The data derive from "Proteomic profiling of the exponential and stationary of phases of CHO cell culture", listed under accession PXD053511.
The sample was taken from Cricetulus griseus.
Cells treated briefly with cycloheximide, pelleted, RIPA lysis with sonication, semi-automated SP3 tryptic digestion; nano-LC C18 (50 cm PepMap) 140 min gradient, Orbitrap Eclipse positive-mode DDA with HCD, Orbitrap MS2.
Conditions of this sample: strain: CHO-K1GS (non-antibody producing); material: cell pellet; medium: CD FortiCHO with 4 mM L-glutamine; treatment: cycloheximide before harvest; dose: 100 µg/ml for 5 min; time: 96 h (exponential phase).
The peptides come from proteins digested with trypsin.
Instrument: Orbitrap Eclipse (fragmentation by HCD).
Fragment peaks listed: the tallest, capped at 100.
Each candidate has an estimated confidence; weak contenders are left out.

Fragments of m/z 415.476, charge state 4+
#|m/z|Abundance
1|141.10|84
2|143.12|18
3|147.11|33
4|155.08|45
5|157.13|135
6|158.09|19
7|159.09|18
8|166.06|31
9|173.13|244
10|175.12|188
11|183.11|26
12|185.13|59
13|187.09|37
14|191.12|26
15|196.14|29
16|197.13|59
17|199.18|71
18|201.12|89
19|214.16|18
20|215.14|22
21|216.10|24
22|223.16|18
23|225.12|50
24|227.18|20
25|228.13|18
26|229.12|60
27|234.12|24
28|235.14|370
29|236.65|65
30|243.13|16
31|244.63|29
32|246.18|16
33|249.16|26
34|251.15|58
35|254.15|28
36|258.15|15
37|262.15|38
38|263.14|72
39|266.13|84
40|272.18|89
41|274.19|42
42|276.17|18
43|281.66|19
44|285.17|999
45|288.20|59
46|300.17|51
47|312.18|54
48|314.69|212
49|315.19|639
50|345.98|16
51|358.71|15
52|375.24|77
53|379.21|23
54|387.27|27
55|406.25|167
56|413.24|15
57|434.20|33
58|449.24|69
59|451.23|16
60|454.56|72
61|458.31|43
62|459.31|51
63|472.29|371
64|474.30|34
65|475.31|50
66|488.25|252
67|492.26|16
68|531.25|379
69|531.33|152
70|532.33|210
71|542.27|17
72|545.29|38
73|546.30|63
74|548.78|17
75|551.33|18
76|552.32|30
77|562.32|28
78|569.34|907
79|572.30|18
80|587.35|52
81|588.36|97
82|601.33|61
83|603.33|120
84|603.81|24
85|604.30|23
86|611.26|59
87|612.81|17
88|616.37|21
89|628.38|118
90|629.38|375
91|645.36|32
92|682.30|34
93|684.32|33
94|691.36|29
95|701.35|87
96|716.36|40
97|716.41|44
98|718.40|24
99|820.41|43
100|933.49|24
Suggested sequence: AIIHQYIEEIHHR, 0.90
Elemental formula: C75H115N23O20
Calculated monoisotopic mass: 1657.8689 Da
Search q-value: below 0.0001
Protein match: Squalene synthase (Fdft1, G3H0L7)
Position in protein: 336-348
Protein's organism: Cricetulus griseus
Stretches of unproven order: A1-I2
Fragment matches: 175.12 = y1 +R; 312.18 = y2 +H; 449.24 = y3 +H; 225.12 = y3 2+; 562.32 = y4 +I; 281.66 = y4 2+; 691.36 = y5 +E; 820.41 = y6 +E; 933.49 = y7 +I; 548.78 = y8 2+ +Y; 612.81 = y9 2+ +Q; 454.56 = y10 3+ +H; 492.26 = y11 3+ +I; 185.13 = b2 +AI; 158.09 = y1-NH3; 545.29 = y4-NH3; 603.81 = y9-H2O 2+; 604.30 = y9-NH3 2+; 157.13 = a2